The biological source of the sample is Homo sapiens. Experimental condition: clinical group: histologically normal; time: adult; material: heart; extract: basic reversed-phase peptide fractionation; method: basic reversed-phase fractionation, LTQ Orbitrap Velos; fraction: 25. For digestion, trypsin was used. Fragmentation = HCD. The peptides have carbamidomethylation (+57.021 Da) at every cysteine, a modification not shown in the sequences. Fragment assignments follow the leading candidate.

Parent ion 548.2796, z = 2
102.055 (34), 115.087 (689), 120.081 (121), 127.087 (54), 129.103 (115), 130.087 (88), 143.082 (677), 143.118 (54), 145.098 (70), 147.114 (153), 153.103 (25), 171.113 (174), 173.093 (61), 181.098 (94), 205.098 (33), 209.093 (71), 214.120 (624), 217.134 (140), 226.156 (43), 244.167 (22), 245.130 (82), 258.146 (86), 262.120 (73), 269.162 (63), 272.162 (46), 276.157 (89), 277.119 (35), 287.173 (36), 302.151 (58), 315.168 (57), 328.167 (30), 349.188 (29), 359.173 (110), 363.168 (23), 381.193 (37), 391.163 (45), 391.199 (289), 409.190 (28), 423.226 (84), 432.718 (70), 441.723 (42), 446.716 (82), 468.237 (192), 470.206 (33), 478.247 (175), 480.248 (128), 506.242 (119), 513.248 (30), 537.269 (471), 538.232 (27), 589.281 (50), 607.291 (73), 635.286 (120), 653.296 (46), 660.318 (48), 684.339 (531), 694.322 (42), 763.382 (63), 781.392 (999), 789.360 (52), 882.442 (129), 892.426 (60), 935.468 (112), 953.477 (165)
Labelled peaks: immonium E = 102.055 | a_1 = 115.087 | immonium F = 120.081 | y_1-H2O = 129.103 | y_1-NH3 = 130.087 | b_1 = 143.082 | int(AT-CO) = 145.098 | y_1 = 147.114 | int(AT) = 173.093 | int(FG) = 205.098 | b_2 = 214.120 | int(PF-CO) = 217.134 | int(PF) = 245.130 | y_2-H2O = 258.146 | int(FGG) = 262.120 | y_2 = 276.157 | int(FE) = 277.119 | a_3 = 287.173 | int(PFG) = 302.151 | b_3 = 315.168 | int(PFGG) = 359.173 | int(GGFE) = 391.163 | y_7²⁺ = 391.199 | int(FGGF) = 409.190 | y_3 = 423.226 | y_8-H2O²⁺ = 432.718 | y_8²⁺ = 441.723 | y_9-H2O²⁺ = 468.237 | y_4 = 480.248 | int(PFGGF) = 506.242 | y_5 = 537.269 | int(PFGGFE) = 635.286 | y_6 = 684.339 | y_7-H2O = 763.382 | y_7 = 781.392 | y_8 = 882.442 | y_9-H2O = 935.468 | y_9 = 953.477
Peptide: [Carbamyl]-VATPFGGFEK
Match confidence: 99%
Modifications: carbamylation on the N-terminus | Formula: C51H74N12O15 | Monoisotopic mass: 1094.5397 Da | Error: +4.5 ppm | Matched intensity: 83% | Taxon: Homo sapiens | Stretches of unproven order: none